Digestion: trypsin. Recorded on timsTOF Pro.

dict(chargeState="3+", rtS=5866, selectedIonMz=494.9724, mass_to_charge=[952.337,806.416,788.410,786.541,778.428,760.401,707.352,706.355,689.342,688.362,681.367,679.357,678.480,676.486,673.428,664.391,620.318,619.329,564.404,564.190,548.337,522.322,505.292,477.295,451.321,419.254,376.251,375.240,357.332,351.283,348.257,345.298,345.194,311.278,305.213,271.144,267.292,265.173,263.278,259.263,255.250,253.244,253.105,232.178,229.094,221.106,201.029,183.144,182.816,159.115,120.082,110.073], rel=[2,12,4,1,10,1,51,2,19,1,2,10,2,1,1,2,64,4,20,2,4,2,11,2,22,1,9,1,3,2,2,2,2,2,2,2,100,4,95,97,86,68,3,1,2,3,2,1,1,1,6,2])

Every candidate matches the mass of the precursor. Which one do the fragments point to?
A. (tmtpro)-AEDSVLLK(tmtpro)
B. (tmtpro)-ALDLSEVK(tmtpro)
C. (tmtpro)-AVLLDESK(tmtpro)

The answer is A, (tmtpro)-AEDSVLLK(tmtpro). The counts of b and y ions that match are 7 for A, 2 for B and 2 for C.

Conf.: 0.99
Peak assignments: 451.321 is y1, 564.404 is y2, 376.251 is b1, 505.292 is b2, 620.318 is b3, 707.352 is b4, 806.416 is b5, 689.342 is b4-H2O, 788.410 is b5-H2O, 348.257 is a1, 477.295 is a2, 679.357 is a4, 778.428 is a5, 305.213 is cleaved tag